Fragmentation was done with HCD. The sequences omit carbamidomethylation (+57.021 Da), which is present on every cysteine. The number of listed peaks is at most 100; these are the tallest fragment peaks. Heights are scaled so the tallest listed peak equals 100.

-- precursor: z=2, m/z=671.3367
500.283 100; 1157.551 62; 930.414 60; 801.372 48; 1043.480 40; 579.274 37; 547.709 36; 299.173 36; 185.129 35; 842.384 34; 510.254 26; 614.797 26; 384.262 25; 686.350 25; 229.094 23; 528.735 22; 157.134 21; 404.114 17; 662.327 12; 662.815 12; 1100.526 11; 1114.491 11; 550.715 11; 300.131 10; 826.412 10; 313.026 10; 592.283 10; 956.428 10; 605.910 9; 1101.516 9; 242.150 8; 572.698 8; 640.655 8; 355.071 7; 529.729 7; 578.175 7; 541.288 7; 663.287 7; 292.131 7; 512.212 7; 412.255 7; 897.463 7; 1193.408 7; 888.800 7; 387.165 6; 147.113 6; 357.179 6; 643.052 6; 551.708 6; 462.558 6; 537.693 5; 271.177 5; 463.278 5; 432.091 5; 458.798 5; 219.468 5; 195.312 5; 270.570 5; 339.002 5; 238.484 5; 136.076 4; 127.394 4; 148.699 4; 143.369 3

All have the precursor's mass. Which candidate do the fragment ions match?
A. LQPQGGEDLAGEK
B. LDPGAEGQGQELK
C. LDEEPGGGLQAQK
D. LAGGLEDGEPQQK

Option: D; peptide: LAGGLEDGEPQQK.

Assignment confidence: 99%
Ions assigned: 147.11 (y1); 500.28 (y4); 686.35 (y6); 801.37 (y7); 930.41 (y8); 1043.48 (y9); 1100.53 (y10); 1157.55 (y11); 579.27 (y11^2); 614.80 (y12^2); 185.13 (b2); 242.15 (b3); 299.17 (b4); 412.26 (b5); 541.29 (b6); 842.38 (b9); 157.13 (a2); 271.18 (a4); 384.26 (a5); 662.33 (precursor-18^2); 662.82 (precursor-17^2); 357.18 (int. GGLE)